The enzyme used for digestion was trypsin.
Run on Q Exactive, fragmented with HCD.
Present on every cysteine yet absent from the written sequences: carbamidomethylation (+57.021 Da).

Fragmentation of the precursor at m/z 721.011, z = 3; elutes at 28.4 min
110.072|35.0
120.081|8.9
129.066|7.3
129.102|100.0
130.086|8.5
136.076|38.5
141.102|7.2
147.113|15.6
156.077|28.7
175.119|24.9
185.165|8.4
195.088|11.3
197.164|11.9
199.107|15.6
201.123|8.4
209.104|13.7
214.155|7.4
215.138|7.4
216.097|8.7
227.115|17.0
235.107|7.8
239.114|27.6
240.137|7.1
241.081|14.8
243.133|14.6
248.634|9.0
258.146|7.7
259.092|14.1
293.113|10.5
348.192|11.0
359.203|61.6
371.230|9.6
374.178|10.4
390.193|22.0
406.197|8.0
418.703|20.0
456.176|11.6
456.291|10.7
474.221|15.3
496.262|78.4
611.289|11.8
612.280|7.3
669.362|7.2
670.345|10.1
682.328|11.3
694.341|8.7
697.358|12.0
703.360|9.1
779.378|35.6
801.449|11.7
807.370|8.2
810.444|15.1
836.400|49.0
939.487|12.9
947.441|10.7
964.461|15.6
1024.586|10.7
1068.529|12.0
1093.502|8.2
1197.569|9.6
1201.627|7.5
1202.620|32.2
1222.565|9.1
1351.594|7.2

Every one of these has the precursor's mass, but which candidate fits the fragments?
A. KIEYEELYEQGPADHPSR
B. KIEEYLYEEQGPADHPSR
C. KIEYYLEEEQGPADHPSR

Answer: C
Matched b and y ions: 15 for A, 17 for B and 19 for C.

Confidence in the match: 0.99
Explained peaks: immonium H (110.072), immonium Y (136.076), y1 (175.119), internal IE-CO (215.138), internal EE-H2O (241.081), internal IE (243.133), y4 2+ (248.634), internal EE (259.092), internal EY (293.113), y3 (359.203), b3 (371.230), y7 2+ (390.193), internal IEY (406.197), y8 2+ (418.703), internal EYY (456.176), y9-NH3 2+ (474.221), y4 (496.262), y5 (611.289), a5 (669.362), y6 (682.328), b5 (697.358), y7 (779.378), b6 (810.444), y8 (836.400), b7 (939.487), y9-NH3 (947.441), y9 (964.461), b8 (1068.529), y10 (1093.502), b9 (1197.569), y12 (1351.594)